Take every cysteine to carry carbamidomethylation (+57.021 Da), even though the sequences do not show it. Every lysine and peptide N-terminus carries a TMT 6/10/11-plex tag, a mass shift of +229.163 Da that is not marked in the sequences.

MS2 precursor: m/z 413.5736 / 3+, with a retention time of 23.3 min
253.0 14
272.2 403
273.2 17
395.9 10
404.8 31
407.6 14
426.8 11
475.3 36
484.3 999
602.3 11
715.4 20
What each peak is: 484.3 = b7^2+ | 272.2 = y2 | 475.3 = b7-H2O^2+ | 715.4 = b5 | 602.3 = b4
Shortlist:
1. LSATLHDPR, 99%
Mods: only the fixed ones
Calculated monoisotopic mass: 1237.6982 Da
Error: +0.6 ppm
Share of listed intensity explained: 94%
Bond coverage: 3 of 8
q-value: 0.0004
Protein: Zinc finger BED domain-containing protein 4 (ZBED4, O75132)
Residues: 993-1001
Order not shown by the fragments: L1-T4, H6-D7, P8-R9

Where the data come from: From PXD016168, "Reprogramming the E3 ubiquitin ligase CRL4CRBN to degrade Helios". The biological source of the sample is Homo sapiens. Digestion enzyme: trypsin. These are CID spectra acquired on Orbitrap Fusion Lumos. MS2 resolution: low (0.5 m/z tolerance).